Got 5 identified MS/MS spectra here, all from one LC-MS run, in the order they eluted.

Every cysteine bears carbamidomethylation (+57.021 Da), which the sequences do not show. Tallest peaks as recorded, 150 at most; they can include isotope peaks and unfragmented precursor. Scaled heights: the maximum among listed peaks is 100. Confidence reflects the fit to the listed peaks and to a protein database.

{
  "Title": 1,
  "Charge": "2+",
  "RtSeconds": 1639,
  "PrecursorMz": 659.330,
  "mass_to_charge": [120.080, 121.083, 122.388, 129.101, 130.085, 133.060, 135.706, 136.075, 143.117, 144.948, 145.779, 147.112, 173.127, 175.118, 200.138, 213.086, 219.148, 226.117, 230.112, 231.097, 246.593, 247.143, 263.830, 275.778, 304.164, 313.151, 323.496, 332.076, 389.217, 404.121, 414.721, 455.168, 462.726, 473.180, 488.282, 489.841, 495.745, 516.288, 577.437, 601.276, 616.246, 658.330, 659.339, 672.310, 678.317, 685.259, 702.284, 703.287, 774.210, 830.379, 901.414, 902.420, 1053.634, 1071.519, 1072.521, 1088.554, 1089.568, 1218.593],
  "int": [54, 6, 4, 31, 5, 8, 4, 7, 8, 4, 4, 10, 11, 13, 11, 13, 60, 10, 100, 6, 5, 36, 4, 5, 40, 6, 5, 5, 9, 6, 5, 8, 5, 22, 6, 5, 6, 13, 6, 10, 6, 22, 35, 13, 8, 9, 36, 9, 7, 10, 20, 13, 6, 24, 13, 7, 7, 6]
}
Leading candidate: VFGIAKPQSCPN
Conf.: confident
Other contenders: none in contention
Identified fragments:
| m/z | ion |
|---|---|
| 230.112 | y2 |
| 219.148 | a2 |
| 120.080 | immonium F |
| 304.164 | b3 |
| 702.284 | y6 |
| 247.143 | b2 |
| 1071.519 | y10 |
| 473.180 | PQSC internal |
| 901.414 | y8 |
| 1072.521 | y10 isotope |
| 213.086 | y2-NH3 |
| 902.420 | y8 isotope |
| 200.138 | AK internal |
| 226.117 | PQ internal |
| 830.379 | y7 |
| 389.217 | FGIA internal |
| 703.287 | y6 isotope |
| 685.259 | y6-NH3 |
| 133.060 | y1 |
| 1088.554 | b10 |
| 1218.593 | y11 |
| 488.282 | b5 |
| 313.151 | PQS internal |
| 121.083 | immonium F isotope |

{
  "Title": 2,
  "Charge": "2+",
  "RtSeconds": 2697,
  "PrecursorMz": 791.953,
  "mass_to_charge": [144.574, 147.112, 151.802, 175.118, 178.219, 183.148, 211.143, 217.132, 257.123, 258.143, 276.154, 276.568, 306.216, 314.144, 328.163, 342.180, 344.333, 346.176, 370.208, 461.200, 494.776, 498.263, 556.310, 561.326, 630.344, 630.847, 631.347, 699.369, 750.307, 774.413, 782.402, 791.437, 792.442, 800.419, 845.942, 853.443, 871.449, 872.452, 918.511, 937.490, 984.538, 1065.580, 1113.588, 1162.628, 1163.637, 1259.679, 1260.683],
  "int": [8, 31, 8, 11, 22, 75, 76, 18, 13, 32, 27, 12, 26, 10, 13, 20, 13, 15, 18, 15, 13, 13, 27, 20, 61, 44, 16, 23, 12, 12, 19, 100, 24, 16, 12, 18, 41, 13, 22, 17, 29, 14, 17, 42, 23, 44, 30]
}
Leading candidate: LPLPPFTLE[+14.0157]TAIEK
Conf.: probable
Other contenders: none in contention
Identified fragments:
| m/z | ion |
|---|---|
| 211.143 | b2 |
| 183.148 | a2 |
| 630.344 | y11++ |
| 1259.679 | y11 |
| 630.847 | y11++ isotope |
| 1162.628 | y10 |
| 258.143 | y2-H2O |
| 147.112 | y1 |
| 1260.683 | y11 isotope |
| 276.154 | y2 |
| 556.310 | PPFTL internal |
| 306.216 | b3-H2O |
| 699.369 | PPFTLE[+14.0157] internal |
| 1163.637 | y10 isotope |
| 918.511 | y8 |
| 342.180 | PPF internal |
| 561.326 | y5 |
| 631.347 | y11++ 2nd isotope |
| 346.176 | PFT internal |
| 1065.580 | y9 |
| 328.163 | PFT-H2O internal |

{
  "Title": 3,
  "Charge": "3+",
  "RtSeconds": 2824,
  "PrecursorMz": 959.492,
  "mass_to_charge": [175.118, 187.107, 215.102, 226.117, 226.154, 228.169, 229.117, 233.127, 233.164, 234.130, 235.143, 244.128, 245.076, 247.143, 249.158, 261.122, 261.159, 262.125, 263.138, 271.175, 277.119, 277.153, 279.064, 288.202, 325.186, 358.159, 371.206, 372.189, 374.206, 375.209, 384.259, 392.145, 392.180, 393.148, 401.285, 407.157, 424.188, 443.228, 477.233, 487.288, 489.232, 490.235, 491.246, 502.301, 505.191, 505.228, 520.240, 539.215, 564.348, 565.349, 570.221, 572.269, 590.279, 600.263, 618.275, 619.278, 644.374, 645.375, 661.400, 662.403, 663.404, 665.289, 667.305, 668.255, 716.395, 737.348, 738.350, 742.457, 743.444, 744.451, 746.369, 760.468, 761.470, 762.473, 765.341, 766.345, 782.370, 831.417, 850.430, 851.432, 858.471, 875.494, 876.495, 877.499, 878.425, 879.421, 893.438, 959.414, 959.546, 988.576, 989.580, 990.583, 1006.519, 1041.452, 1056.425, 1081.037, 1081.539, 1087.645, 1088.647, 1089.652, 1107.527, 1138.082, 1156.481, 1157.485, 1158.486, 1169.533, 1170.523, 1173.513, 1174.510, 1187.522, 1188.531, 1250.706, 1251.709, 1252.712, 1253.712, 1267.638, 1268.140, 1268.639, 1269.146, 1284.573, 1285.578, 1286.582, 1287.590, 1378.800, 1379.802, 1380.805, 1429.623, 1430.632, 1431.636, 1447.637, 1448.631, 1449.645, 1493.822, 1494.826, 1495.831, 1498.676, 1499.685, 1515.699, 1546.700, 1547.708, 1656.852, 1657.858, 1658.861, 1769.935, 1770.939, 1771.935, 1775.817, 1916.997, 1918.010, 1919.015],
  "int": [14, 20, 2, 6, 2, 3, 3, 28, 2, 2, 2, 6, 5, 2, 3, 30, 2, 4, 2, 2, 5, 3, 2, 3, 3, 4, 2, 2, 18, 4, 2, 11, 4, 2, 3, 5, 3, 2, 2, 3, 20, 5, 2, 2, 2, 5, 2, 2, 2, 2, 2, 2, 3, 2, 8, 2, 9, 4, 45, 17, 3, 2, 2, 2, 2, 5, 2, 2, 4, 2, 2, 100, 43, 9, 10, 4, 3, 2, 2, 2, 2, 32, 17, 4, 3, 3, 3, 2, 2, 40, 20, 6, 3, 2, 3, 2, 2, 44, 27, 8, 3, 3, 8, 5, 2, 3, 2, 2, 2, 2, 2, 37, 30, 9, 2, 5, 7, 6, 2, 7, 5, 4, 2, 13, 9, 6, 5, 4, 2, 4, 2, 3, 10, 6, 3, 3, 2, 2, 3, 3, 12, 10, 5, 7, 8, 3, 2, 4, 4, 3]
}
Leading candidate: DVKPYLDEFLM[+31.9898]DKYVIDVPYLLR
Conf.: probable
Other contenders: none in contention
Identified fragments:
| m/z | ion |
|---|---|
| 760.468 | y6 |
| 661.400 | y5 |
| 1087.645 | y9 |
| 761.470 | y6 isotope |
| 988.576 | y8 |
| 1250.706 | y10 |
| 875.494 | y7 |
| 1251.709 | y10 isotope |
| 261.122 | PY internal |
| 233.127 | PY-CO internal |
| 1088.647 | y9 isotope |
| 989.580 | y8 isotope |
| 489.232 | PYLD internal |
| 187.107 | a2 |
| 374.206 | PYL internal |
| 876.495 | y7 isotope |
| 662.403 | y5 isotope |
| 175.118 | y1 |
| 1378.800 | y11 |
| 1656.852 | y13 |
| 392.145 | DEF internal |
| 1493.822 | y12 |
| 1657.858 | y13 isotope |
| 765.341 | PYLDEF internal |
| 1379.802 | y11 isotope |
| 1252.712 | y10 2nd isotope |
| 644.374 | y5-NH3 |
| 762.473 | y6 2nd isotope |
| 618.275 | PYLDE internal |
| 1089.652 | y9 2nd isotope |
| 1770.939 | y14 isotope |
| 1268.140 | y20++ isotope |
| 1769.935 | y14 |
| 1268.639 | y20++ 2nd isotope |
| 1494.826 | y12 isotope |
| 244.128 | DK internal |
| 990.583 | y8 2nd isotope |
| 1380.805 | y11 2nd isotope |
| 490.235 | PYLD internal isotope |
| 277.119 | EF internal |
| 1658.861 | y13 2nd isotope |
| 407.157 | M[+31.9898]DK internal |
| 505.228 | LDEF internal |
| 245.076 | DE internal |
| 1267.638 | y20++ |
| 743.444 | y6-NH3 |
| 358.159 | LDE internal |
| 1918.010 | y15 isotope |
| 877.499 | y7 2nd isotope |
| 645.375 | y5-NH3 isotope |
| 392.180 | YLD internal |
| 1916.997 | y15 |
| 262.125 | PY internal isotope |
| 375.209 | PYL internal isotope |
| 766.345 | PYLDEF internal isotope |
| 1771.935 | y14 2nd isotope |
| 288.202 | y2 |
| 1495.831 | y12 2nd isotope |
| 1107.527 | b9 |
| 229.117 | LD internal |
| 249.158 | YL-CO internal |
| 401.285 | y3 |
| 228.169 | VK internal |
| 424.188 | FLM[+31.9898] internal |
| 663.404 | y5 2nd isotope |
| 1919.015 | y15 2nd isotope |
| 277.153 | YL internal |
| 1498.676 | b12 |
| 487.288 | PYLL internal |
| 325.186 | b3-H2O |
| 235.143 | YV-CO internal |
| 1081.539 | y17++ isotope |
| 539.215 | FLM[+31.9898]D internal |
| 234.130 | PY-CO internal isotope |
| 1081.037 | y17++ |
| 384.259 | y3-NH3 |
| 619.278 | PYLDE internal isotope |
| 1499.685 | b12 isotope |
| 215.102 | b2 |
| 858.471 | y7-NH3 |
| 831.417 | b7 |
| 520.240 | LM[+31.9898]DK internal |
| 1269.146 | y20++ 3rd isotope |
| 261.159 | FL internal |
| 564.348 | y4 |
| 744.451 | y6-NH3 isotope |
| 233.164 | FL-CO internal |
| 263.138 | YV internal |
| 279.064 | M[+31.9898]D internal |
| 502.301 | KPYL internal |
| 570.221 | M[+31.9898]DKY internal |
| 716.395 | b6 |
| 271.175 | y2-NH3 |
| 491.246 | YVID internal |
| 226.154 | KP internal |
| 393.148 | DEF internal isotope |
| 1253.712 | y10 3rd isotope |

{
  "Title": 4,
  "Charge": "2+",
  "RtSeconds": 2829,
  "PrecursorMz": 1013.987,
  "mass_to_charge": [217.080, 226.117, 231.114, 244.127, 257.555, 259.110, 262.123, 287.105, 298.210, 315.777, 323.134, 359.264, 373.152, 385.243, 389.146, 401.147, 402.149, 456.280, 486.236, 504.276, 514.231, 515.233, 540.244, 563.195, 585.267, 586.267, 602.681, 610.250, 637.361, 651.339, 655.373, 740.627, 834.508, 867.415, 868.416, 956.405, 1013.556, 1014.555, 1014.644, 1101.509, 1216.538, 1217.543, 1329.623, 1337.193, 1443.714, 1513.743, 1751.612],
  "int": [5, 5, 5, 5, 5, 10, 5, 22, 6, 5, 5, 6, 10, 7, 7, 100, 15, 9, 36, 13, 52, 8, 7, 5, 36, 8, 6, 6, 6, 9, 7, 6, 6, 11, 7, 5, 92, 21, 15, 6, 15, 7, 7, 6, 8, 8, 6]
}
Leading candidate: [+26.0157]-MENLALIDSFSEFKDNK
Conf.: probable
Other contenders: none in contention
Identified fragments:
| m/z | ion |
|---|---|
| 401.147 | b3 |
| 514.231 | b4 |
| 585.267 | b5 |
| 486.236 | a4 |
| 287.105 | b2 |
| 402.149 | b3 isotope |
| 1216.538 | y10 |
| 504.276 | y4 |
| 867.415 | y7 |
| 373.152 | a3 |
| 259.110 | a2 |
| 651.339 | y5 |
| 1513.743 | y13 |
| 586.267 | b5 isotope |
| 515.233 | b4 isotope |
| 868.416 | y7 isotope |
| 1329.623 | y11 |
| 1217.543 | y10 isotope |
| 1101.509 | y9 |
| 298.210 | LAL internal |
| 244.127 | y2-NH3 |
| 217.080 | SE internal |

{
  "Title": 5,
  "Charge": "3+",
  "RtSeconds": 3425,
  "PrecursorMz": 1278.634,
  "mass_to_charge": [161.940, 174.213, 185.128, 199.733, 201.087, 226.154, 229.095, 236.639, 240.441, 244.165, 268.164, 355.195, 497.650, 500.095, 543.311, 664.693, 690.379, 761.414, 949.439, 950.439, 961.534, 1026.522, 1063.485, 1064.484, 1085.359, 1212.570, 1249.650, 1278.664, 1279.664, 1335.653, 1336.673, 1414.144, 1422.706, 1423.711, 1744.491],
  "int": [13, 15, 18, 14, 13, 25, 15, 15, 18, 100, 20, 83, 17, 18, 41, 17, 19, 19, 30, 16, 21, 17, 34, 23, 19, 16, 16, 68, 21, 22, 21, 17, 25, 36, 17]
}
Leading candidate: VSVFGDCAINPNPTAEQLAEIAISSAESSLAFGIEPK picked at isotope +1
Conf.: probable
Other contenders: none in contention
Identified fragments:
| m/z | ion |
|---|---|
| 244.165 | y2 |
| 355.195 | y3-H2O |
| 543.311 | y5 |
| 1423.711 | y14 isotope |
| 1063.485 | b10 |
| 949.439 | b9 |
| 1422.706 | y14 |
| 226.154 | y2-H2O |
| 1064.484 | b10 isotope |
| 961.534 | y9 |
| 268.164 | b3-H2O |
| 690.379 | y6 |
| 761.414 | y7 |
| 185.128 | AI internal |
| 950.439 | b9 isotope |
| 201.087 | AE internal |

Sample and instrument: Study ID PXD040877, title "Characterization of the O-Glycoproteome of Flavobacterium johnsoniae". The specimen is from Flavobacterium johnsoniae UW101. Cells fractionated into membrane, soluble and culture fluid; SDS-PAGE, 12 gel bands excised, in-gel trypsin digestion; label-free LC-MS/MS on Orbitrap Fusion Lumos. Recorded for this sample: strain: UW101; material: soluble fraction; extract: SDS-PAGE gel bands, trypsin digest. Peptides were produced with trypsin as the protease. Spectra were acquired on Orbitrap Fusion Lumos.